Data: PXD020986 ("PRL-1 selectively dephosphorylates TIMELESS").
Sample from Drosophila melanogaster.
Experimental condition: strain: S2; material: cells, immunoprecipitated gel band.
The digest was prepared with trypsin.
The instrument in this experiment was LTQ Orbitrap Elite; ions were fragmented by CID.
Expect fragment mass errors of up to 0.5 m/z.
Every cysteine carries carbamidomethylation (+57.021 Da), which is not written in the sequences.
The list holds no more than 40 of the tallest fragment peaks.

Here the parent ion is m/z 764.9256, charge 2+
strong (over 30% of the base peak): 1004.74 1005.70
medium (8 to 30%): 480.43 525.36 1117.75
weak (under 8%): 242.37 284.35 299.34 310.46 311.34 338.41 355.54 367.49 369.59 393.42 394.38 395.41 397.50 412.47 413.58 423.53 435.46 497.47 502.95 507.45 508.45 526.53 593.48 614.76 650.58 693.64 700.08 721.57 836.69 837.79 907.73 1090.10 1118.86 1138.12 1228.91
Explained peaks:
- 284.35: b3+
- 393.42: y3+
- 395.41: b4-NH3+
- 412.47: b4+
- 413.58: b4+ 13C
- 497.47: a5+
- 502.95: y10++
- 507.45: b5-H2O+
- 525.36: b5+
- 526.53: b5+ 13C
- 650.58: y6+
- 693.64: b7+
- 721.57: y7+
- 836.69: y8+
- 837.79: y8+ 13C
- 907.73: y9+
- 1004.74: y10+
- 1005.70: y10+ 13C
- 1117.75: y11+
Matches:
#1 LGIQLPADAGSIFAR (confident)
Modifications: none; Molecular formula: C69H113N19O20; Species: Drosophila melanogaster; Neutral mass: 1527.837 Da